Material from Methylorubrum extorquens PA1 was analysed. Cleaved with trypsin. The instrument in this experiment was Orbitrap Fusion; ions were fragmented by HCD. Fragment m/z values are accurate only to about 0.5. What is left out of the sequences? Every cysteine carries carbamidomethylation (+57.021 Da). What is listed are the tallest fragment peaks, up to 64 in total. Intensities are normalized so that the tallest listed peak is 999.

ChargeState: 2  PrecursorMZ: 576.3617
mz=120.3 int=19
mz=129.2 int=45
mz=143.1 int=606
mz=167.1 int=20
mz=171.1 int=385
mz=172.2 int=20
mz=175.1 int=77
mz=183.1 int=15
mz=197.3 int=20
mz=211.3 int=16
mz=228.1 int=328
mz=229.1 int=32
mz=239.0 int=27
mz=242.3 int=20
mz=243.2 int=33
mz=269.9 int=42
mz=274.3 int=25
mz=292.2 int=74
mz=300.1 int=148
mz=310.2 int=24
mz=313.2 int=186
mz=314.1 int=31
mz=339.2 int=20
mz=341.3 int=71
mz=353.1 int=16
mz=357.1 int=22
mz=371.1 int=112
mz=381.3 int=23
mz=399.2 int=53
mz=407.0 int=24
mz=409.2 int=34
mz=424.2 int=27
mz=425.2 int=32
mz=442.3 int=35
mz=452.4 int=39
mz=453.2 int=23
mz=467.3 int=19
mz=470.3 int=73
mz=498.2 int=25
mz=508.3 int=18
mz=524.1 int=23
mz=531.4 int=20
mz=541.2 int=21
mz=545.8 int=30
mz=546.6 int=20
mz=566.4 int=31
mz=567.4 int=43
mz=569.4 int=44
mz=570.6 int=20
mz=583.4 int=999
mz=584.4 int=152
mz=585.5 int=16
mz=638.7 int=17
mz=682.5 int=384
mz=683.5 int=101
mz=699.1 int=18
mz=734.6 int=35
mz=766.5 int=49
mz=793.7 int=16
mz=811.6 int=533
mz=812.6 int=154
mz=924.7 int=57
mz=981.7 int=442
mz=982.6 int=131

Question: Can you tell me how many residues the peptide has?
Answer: 11 amino acid residues.

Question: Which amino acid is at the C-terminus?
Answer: Arginine, written R.

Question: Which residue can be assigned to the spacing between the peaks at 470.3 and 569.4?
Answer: A difference of 99.1 is observed; it matches valine (V), residue mass 99.1.

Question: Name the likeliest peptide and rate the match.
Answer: AVGLEVPLVVR
Chance of being right: 99%
Alternative assignments: none in contention

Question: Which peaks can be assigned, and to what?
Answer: 175.1 = y1; 274.3 = y2; 583.4 = y5; 682.5 = y6; 811.6 = y7; 924.7 = y8; 981.7 = y9; 171.1 = b2; 228.1 = b3; 341.3 = b4; 470.3 = b5; 569.4 = b6; 566.4 = y5-NH3; 452.4 = b5-H2O; 143.1 = a2; 313.2 = a4; 567.4 = precursor-H2O^2; 584.4 = y5+i; 683.5 = y6+i; 812.6 = y7+i; 982.6 = y9+i

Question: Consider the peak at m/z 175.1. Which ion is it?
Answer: Assignment for m/z 175.1: y1, i.e. the last residue (R), charge 1+.

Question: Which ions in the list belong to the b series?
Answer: b2, b3, b4, b5 and b6.

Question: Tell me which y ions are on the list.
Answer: y1, y2, y5, y6, y7, y8 and y9.